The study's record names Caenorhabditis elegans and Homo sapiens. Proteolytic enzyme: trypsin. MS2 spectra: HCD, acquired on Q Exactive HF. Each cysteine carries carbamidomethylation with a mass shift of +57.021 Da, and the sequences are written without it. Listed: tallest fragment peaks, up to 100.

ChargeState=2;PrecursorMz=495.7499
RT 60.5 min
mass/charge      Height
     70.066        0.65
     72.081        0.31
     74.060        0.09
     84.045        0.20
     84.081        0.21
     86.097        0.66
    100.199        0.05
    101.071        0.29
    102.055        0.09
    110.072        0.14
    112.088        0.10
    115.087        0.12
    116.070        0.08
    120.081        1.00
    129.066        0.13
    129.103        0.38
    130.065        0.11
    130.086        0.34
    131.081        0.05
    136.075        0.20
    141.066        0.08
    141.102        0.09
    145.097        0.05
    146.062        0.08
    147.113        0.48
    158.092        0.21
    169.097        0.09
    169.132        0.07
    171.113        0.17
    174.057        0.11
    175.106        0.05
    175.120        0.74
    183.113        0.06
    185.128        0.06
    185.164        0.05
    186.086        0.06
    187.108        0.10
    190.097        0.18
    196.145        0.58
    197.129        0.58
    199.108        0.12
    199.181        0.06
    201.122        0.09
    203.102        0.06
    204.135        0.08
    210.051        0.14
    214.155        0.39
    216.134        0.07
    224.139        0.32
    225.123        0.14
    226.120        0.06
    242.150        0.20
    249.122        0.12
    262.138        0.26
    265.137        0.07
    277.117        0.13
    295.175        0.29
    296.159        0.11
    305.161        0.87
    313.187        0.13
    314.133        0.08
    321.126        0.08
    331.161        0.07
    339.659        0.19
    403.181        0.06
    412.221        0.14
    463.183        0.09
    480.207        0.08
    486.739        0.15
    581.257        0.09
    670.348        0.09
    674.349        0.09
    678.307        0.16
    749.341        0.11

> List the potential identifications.
1. QLAPTW(diox)DK - 90%

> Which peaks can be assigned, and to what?
imm(P): 70.066
imm(T): 74.060
imm(Q-NH3): 84.045
imm(K-NH3): 84.081
imm(L/I): 86.097
a1: 101.071
y1-H2O: 129.103
y1-NH3: 130.086
y1: 147.113
a2: 214.155
b2-H2O: 224.139
b2-NH3: 225.123
b2: 242.150
y2: 262.138
b3-H2O: 295.175
b3-NH3: 296.159
b3: 313.187
y5^2+: 339.659
y3-NH3: 463.183
y3: 480.207
precursor-H2O^2+: 486.739
y4: 581.257
y5: 678.307
y6: 749.341

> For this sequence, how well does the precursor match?
The mass error is +3.5 ppm, as the calculated m/z is 495.7482.

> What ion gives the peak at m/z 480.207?
m/z 480.207: y3, the last 3 residues (WDK), charge 1+.

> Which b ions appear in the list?
b2 and b3.